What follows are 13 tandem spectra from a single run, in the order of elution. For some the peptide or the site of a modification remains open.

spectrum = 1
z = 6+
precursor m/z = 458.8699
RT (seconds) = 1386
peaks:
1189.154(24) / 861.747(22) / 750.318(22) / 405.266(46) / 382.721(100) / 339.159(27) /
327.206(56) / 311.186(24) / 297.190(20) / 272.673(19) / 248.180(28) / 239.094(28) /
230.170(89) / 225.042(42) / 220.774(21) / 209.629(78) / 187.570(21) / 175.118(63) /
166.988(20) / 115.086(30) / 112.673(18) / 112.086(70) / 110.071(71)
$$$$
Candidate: none found

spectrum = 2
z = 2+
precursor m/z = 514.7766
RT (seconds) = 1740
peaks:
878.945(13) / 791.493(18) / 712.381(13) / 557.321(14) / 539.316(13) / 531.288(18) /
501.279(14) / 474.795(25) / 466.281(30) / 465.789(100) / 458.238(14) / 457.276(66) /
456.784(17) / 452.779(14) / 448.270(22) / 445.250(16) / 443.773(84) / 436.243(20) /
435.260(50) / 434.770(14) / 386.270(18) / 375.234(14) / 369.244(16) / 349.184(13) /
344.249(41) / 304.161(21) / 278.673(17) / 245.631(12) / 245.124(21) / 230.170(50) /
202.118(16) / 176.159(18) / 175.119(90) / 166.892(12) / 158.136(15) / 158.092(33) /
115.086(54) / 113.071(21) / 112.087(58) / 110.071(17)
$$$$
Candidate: no reliable match

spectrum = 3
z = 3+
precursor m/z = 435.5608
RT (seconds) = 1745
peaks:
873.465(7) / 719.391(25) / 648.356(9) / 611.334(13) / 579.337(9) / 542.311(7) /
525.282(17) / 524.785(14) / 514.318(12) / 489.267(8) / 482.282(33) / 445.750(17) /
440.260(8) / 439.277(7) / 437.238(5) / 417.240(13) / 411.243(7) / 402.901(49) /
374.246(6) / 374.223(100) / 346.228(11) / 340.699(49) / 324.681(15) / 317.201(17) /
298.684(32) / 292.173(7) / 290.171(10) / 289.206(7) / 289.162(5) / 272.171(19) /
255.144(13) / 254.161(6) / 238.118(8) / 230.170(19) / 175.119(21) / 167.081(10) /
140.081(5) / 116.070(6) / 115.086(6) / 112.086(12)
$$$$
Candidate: [+229.1629]-SS[+79.9663]RPAQPPR (uncertain)
Peak labels: {"Imm-R-NH3": 112.086, "y1": 175.119, "intact tag": 230.170, "y2-H2O": 254.161, "y2-NH3": 255.144, "y2": 272.171, "a1": 289.206, "b1": 317.201, "y6-NH3²⁺": 324.681, "prec-H3PO4³⁺": 402.901, "y7²⁺": 411.243, "y8-H3PO4²⁺": 445.750, "y6-NH3": 648.356}

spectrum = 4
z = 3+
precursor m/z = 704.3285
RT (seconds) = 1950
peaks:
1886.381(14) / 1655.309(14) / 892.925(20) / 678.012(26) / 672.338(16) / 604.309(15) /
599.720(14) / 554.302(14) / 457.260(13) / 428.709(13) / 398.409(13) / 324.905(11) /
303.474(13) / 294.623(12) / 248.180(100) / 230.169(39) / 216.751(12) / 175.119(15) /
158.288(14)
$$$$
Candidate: unidentified

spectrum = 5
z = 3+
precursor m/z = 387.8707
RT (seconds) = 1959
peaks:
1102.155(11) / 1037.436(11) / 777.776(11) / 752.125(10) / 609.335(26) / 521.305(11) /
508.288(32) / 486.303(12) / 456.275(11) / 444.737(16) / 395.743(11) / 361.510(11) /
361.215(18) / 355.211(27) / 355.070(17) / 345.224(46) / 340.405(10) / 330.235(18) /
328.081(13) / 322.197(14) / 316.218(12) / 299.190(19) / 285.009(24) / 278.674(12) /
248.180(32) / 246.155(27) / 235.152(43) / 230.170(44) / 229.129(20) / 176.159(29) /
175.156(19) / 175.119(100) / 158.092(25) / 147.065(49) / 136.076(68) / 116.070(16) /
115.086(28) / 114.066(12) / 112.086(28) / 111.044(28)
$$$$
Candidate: [+229.1629]-S[+79.9663]RTYVAR (favoured); or [+229.1629]-SRT[+79.9663]YVAR (outside chance)
The doubt is over which residue is modified.
Peak labels (best match): {"Imm-R-NH3": 112.086, "Imm-Y": 136.076, "y1-NH3": 158.092, "y1": 175.119, "y2-NH3": 229.129, "intact tag": 230.170, "y2": 246.155, "b3-H3PO4²⁺": 278.674, "y3": 345.224, "prec-H3PO4³⁺": 355.211, "y4": 508.288, "y5": 609.335}

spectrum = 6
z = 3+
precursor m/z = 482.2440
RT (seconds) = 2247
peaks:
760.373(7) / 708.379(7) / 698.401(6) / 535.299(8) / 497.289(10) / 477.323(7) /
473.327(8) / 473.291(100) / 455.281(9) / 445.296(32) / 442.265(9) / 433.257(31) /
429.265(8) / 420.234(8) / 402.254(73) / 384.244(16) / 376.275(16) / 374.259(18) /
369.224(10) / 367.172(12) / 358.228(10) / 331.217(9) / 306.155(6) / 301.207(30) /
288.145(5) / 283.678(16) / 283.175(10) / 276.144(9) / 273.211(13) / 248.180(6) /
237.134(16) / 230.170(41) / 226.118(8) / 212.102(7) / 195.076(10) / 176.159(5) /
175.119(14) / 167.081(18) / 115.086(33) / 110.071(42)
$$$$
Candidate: no reliable match

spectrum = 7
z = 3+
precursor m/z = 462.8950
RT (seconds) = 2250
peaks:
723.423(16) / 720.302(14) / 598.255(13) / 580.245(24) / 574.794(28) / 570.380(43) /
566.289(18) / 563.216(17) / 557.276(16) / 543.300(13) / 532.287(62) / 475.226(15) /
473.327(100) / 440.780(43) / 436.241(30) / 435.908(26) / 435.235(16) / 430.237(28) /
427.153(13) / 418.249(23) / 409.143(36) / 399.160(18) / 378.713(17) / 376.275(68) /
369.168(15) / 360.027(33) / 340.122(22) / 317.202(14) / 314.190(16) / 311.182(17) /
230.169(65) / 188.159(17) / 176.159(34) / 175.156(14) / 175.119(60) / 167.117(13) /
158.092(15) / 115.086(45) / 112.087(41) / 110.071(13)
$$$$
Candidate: unassigned

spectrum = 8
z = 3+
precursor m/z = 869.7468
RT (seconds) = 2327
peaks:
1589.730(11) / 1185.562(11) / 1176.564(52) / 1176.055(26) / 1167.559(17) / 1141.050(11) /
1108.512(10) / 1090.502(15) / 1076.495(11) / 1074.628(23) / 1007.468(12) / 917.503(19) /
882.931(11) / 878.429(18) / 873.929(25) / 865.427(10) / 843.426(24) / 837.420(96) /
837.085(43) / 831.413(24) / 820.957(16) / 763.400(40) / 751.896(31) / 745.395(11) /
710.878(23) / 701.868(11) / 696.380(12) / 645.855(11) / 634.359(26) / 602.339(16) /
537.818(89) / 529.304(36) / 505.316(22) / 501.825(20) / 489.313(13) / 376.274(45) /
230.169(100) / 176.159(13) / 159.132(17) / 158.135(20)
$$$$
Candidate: [+229.1629]-K[+229.1629]RSEDESET[+79.9663]EDEEEK[+229.1629] (probable)
Peak labels: {"intact tag": 230.169, "y1": 376.274, "y2": 505.316, "b5-NH3²⁺": 529.304, "b5²⁺": 537.818, "b6²⁺": 602.339, "y3": 634.359, "b7²⁺": 645.855, "b8-NH3²⁺": 701.868, "y4-H2O": 745.395, "b9-H3PO4²⁺": 751.896, "y4": 763.400, "prec-H3PO4³⁺": 837.085, "prec-H3PO4³⁺ iso1": 837.420, "b11-H3PO4²⁺": 873.929, "y5": 878.429, "y6": 1007.468, "b5": 1074.628, "y7-H3PO4": 1090.502}

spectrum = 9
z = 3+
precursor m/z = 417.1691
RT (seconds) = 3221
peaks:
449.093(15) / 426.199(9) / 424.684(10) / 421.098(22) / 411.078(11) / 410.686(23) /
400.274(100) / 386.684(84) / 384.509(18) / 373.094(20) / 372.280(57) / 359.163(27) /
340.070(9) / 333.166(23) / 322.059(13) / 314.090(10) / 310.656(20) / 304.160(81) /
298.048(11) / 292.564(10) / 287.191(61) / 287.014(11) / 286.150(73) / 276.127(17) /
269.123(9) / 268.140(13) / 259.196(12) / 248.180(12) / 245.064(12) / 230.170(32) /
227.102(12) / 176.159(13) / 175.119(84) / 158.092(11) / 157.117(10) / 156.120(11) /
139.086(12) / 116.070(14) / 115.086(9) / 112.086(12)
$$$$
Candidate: none found

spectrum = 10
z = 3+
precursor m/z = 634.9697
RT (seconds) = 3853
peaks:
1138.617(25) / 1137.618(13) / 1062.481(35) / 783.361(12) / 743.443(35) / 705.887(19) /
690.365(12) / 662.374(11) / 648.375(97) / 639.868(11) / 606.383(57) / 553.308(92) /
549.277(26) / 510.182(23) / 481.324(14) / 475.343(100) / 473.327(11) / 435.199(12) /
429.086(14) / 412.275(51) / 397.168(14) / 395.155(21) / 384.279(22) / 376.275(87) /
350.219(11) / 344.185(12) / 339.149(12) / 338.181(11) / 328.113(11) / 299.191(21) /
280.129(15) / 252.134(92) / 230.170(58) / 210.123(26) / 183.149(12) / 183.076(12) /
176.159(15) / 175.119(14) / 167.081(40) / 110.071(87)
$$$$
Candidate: [+42.0106]-AS[+79.9663]PDDPLRADHMVK[+229.1629] (secure)
Peak labels: {"Imm-H": 110.071, "b2-H3PO4": 183.076, "intact tag": 230.170, "b3-H3PO4": 280.129, "int PDD": 328.113, "y1": 376.275, "b4-H3PO4": 395.155, "y2": 475.343, "b5-H3PO4": 510.182, "int PLRAD": 553.308, "y3": 606.383, "y9²⁺": 648.375, "int PLRADH": 690.365, "y10²⁺": 705.887, "y4": 743.443, "b10-H3PO4": 1062.481}

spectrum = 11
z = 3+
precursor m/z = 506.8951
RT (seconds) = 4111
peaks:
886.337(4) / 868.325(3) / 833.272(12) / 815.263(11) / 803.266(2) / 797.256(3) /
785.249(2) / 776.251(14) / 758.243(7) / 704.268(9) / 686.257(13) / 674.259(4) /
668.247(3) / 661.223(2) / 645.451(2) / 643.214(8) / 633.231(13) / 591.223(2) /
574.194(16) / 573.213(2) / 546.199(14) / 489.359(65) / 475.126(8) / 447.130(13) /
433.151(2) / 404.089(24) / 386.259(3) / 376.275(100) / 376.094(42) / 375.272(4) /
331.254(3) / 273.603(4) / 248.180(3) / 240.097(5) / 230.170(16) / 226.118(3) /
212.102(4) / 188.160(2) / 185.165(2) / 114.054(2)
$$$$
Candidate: no reliable match

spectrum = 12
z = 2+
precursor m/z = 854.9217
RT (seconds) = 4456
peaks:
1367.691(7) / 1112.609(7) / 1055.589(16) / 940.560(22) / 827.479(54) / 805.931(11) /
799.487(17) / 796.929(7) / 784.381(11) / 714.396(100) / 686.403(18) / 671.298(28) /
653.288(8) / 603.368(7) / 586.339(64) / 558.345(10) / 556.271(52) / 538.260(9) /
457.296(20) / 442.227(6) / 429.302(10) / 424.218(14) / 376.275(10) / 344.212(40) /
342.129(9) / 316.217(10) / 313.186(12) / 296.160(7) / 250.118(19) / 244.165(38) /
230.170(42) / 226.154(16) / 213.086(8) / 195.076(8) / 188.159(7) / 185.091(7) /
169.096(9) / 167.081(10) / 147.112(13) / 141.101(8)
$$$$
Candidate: no peptide assigned

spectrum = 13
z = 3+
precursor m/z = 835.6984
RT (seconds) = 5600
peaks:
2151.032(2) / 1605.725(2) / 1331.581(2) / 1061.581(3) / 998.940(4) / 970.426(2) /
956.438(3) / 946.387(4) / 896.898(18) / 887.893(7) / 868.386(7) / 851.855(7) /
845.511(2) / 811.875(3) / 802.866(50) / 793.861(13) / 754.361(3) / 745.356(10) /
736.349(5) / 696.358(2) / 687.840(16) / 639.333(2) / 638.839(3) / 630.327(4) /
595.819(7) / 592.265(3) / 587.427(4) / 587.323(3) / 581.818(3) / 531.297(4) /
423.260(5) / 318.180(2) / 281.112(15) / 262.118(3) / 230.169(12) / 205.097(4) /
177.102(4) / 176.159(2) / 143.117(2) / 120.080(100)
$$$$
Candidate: unidentified

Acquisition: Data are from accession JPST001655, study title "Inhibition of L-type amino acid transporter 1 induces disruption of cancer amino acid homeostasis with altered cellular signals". Organism: Homo sapiens. Sample conditions: material: biliary tract cancer cells; strain: KKU-055; time: 30 min; extract: Fe(III)-IMAC phosphopeptide enrichment. The digesting enzyme was trypsin. Mass spectrometer: Q Exactive.